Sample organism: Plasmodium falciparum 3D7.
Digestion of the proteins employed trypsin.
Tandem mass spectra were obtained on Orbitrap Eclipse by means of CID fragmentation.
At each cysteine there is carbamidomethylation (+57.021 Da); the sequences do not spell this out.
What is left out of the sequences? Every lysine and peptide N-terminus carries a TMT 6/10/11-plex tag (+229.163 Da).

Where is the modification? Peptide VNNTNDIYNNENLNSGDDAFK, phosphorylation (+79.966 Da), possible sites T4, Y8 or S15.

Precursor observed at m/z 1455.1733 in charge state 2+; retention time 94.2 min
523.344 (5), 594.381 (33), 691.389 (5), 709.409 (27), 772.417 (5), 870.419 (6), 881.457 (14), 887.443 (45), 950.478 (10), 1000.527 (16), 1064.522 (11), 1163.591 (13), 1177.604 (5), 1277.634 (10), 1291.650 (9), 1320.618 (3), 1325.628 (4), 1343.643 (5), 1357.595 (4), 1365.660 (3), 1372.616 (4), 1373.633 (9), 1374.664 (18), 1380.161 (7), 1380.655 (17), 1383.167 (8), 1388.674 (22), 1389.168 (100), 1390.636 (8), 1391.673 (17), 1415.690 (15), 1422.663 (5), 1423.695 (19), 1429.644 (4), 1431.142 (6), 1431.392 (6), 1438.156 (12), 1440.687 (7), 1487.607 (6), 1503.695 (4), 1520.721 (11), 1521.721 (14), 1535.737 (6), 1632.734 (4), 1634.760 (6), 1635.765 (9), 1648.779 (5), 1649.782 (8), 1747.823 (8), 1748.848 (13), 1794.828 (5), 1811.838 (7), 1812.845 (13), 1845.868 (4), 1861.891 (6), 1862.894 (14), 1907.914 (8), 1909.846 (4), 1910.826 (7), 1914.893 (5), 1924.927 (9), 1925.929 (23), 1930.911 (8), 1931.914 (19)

The assignment to S15 agrees with b8 at 1163.591, b10 at 1391.673 and b11 at 1520.721, while the assignment to Y8 does not. When tested against b6 at 887.443, b7 at 1000.527 and b10 at 1391.673, the placement at S15 holds and the placement at T4 does not. The modification resides on S15; written in full, VNNTNDIYNNENLNS[Phospho]GDDAFK.

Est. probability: 99%
Identified fragments: 523.344 is y2 +FK; 594.381 is y3 +A; 709.409 is y4 +D; 881.457 is y6 +GD; 772.417 is b5; 887.443 is b6 +D; 1000.527 is b7 +I; 1163.591 is b8 +Y; 1277.634 is b9 +N; 1391.673 is b10 +N; 1520.721 is b11 +E; 1634.760 is b12 +N; 1861.891 is b14 +LN; 950.478 is y7-H3PO4; 1064.522 is y8-H3PO4; 1177.604 is y9-H3PO4; 1291.650 is y10-H3PO4; 1648.779 is y13-H3PO4; 1811.838 is y14-H3PO4; 1924.927 is y15-H3PO4; 870.419 is b6-NH3; 1503.695 is b11-NH3; 1930.911 is b15-H3PO4; 1521.721 is b11 isotope; 1635.765 is b12 isotope; 1649.782 is y13-H3PO4 isotope; 1812.845 is y14-H3PO4 isotope